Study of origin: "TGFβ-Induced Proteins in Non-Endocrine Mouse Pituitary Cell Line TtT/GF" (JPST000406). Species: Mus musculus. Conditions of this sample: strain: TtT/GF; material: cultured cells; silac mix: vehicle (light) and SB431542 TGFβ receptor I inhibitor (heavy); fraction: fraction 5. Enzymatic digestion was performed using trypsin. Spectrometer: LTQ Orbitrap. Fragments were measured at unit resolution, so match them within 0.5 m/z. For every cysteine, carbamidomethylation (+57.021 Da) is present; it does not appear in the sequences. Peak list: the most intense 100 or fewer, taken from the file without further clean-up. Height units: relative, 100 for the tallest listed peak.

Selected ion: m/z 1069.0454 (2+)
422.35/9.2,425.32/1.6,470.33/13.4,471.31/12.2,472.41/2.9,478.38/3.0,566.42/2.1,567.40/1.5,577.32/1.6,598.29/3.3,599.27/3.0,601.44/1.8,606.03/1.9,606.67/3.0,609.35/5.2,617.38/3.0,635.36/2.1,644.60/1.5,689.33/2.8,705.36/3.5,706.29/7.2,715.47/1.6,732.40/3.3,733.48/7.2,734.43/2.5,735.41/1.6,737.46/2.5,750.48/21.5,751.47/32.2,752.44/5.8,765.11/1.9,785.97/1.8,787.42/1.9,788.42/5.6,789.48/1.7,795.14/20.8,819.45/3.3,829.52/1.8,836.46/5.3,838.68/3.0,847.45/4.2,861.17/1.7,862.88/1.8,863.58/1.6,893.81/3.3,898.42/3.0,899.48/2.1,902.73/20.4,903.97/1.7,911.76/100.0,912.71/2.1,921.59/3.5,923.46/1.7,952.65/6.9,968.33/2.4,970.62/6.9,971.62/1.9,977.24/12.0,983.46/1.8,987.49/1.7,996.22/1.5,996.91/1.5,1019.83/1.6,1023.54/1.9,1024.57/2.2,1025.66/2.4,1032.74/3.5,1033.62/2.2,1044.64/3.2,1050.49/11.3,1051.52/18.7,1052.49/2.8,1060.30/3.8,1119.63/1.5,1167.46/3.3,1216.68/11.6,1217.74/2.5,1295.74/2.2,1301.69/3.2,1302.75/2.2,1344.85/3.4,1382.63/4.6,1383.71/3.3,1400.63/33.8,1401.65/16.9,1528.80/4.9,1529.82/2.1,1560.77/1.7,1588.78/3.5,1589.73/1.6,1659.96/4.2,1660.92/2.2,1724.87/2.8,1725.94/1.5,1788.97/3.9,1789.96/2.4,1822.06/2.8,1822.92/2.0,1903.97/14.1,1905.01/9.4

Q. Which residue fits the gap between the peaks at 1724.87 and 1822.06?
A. The peaks are 97.19 apart, matching proline (P) with residue mass 97.05.

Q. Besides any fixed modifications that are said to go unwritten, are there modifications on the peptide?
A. Modifications to report: none.

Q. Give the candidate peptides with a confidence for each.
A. ALMPPVKPSPGPETSAVEDSK [confident, 99%]

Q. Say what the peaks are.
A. 478.38 y4 | 577.32 y5 | 609.35 b6 | 737.46 b7 | 819.45 y8-NH3 | 836.46 y8 | 902.73 y18-H2O++ | 911.76 y18++ | 921.59 b9 | 977.24 y19++ | 1044.64 y10-H2O | 1216.68 y12 | 1217.74 y12 iso1 | 1301.69 b13 | 1302.75 b13 iso1 | 1382.63 y14-H2O | 1400.63 y14 | 1401.65 y14 iso1 | 1528.80 y15 | 1529.82 y15 iso1 | 1659.96 b17 | 1660.92 b17 iso1 | 1724.87 y17 | 1725.94 y17 iso1 | 1788.97 b18 | 1789.96 b18 iso1 | 1822.06 y18 | 1822.92 y18 iso1 | 1903.97 b19 | 1905.01 b19 iso1